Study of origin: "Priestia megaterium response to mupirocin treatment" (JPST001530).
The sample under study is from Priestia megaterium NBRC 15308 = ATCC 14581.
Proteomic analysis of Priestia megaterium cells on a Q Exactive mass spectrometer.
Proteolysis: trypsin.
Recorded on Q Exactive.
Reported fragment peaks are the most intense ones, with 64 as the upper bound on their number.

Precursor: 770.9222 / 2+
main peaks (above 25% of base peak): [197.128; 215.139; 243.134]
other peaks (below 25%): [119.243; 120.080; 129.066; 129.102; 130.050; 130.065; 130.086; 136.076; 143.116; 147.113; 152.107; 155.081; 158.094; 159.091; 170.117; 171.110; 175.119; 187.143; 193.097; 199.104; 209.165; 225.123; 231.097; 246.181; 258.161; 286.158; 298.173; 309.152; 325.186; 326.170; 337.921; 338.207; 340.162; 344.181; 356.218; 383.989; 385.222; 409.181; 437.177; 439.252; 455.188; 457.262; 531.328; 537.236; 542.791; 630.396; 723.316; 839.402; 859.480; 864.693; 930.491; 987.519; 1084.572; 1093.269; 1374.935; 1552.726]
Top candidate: EILTPGANDVWVVK (99%)
Formula: C71H113N17O21
Calculated monoisotopic mass: 1539.8297 Da
Cleavages seen: 9 of 13
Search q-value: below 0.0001
Taxon: Priestia megaterium
Neutral mass: 1539.830 Da
Stretches of unproven order: E1-I2, A7-D9, W11-V12
Matched peaks:
  215.139 a2
  243.134 b2
  1084.572 y10
  338.207 b3-H2O
  225.123 b2-H2O
  129.066 int. GA
  147.113 y1
  455.188 int. PGAND
  130.086 y1-NH3
  340.162 int. PGAN
  155.081 int. PG
  542.791 y10++
  439.252 b4-H2O
  630.396 y5
  129.102 y1-H2O
  246.181 y2
  159.091 imm(W)
  987.519 y9
  356.218 b3
  531.328 y4
  930.491 y8
  457.262 b4
  385.222 int. VWV